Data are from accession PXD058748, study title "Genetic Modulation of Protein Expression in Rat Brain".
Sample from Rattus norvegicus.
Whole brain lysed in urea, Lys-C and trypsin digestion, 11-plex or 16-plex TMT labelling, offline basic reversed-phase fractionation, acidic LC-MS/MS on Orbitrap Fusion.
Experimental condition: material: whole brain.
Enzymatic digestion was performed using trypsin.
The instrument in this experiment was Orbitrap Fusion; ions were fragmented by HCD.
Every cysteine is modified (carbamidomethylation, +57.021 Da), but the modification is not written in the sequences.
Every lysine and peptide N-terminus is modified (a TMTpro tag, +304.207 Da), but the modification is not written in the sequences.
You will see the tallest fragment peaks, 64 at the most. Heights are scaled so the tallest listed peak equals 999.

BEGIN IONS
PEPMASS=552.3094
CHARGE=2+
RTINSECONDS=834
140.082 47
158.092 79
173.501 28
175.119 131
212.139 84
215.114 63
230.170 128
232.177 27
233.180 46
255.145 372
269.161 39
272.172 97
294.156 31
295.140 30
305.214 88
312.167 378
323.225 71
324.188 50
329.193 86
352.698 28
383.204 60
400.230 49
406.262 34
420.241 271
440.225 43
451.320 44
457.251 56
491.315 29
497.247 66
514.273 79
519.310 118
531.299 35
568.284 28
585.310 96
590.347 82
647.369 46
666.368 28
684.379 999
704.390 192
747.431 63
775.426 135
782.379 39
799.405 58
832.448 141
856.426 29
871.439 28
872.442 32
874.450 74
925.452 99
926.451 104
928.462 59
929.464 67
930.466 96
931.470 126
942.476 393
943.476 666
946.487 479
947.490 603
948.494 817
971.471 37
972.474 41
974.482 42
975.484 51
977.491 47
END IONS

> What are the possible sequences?
DVAGGAGPR
Est. probability: 0.99

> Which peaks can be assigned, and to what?
y1-NH3 158.092; y1 175.119; y2-NH3 255.145; y2 272.172; cleaved tag 305.214; y3-NH3 312.167; y3 329.193; y4-NH3 383.204; y4 400.230; b1 420.241; y5-NH3 440.225; y5 457.251; a2 491.315; y6-NH3 497.247; y6 514.273; b2 519.310; y7-NH3 568.284; y7 585.310; b3 590.347; b4 647.369; y8 684.379; b5 704.390; a6 747.431; b6 775.426; b7 832.448